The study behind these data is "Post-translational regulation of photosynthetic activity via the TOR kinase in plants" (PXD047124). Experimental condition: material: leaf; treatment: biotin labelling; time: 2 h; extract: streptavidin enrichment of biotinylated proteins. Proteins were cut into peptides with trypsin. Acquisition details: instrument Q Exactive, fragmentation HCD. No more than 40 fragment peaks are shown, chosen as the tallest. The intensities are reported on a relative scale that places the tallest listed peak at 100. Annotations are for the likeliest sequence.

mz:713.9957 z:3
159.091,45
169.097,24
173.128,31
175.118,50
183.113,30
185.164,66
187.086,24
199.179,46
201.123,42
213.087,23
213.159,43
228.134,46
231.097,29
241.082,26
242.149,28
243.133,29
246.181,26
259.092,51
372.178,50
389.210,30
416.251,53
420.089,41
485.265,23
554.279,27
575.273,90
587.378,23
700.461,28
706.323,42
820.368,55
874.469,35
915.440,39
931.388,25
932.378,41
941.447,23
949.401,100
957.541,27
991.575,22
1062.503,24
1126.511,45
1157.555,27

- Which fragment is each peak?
  173.128 int IS-CO; 183.113 int IS-H2O; 201.123 int IS; 231.097 a_2+; 241.082 b_2-H2O+; 243.133 int EL; 259.092 b_2+; 372.178 b_3+; 389.210 y_3+; 485.265 b_4+; 554.279 b_5-H2O+; 575.273 y_5+; 706.323 y_6+; 820.368 y_7+; 915.440 b_8+; 931.388 y_8-H2O+; 932.378 y_8-NH3+; 941.447 y_16++; 949.401 y_8+; 1062.503 y_9+

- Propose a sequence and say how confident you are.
  EELISLDDYIENMGENQK
Assignment confidence: near certain

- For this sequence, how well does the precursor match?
  Since the calculated m/z is 713.9965, the error works out to -1.2 ppm.